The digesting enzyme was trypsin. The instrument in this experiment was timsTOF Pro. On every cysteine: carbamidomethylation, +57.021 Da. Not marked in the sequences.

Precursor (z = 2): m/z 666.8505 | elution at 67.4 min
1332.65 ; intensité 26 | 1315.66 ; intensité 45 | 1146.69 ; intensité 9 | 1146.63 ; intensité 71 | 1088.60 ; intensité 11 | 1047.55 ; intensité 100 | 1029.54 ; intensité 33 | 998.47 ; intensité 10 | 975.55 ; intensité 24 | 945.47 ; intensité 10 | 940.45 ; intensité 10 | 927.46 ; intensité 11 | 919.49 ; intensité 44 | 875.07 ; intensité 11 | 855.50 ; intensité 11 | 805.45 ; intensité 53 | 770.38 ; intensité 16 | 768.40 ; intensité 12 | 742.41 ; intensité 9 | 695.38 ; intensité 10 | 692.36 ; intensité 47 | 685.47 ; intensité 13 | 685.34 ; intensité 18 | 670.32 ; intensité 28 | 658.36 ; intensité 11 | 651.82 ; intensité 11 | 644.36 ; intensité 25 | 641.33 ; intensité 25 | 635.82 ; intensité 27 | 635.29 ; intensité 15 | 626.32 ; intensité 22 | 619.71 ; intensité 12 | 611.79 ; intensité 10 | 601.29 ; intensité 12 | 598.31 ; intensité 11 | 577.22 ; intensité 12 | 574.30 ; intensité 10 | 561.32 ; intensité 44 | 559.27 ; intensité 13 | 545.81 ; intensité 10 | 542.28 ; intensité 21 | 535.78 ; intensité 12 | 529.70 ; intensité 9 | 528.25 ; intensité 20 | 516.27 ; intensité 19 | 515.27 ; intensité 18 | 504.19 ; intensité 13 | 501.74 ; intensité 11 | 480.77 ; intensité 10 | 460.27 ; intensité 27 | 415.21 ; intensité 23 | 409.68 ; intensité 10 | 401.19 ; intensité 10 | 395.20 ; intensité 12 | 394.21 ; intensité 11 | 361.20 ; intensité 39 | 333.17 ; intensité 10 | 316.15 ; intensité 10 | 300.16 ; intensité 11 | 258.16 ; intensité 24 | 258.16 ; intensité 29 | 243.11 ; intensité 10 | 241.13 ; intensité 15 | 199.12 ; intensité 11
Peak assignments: 361.20 [y3], 460.27 [y4], 561.32 [y5], 692.36 [y6], 805.45 [y7], 919.49 [y8], 1047.55 [y9], 1146.63 [y10], 528.25 [b4], 641.33 [b5], 1029.54 [y9-H2O], 515.27 [y9-H2O 2+], 258.16 [a2]
Proposed peptides:
- WVQNLMTVVDK	secure, 99%
Calculated monoisotopic mass: 1331.6908 Da
Precursor mass error: -3.2 ppm
Order taken from the database: V9-K11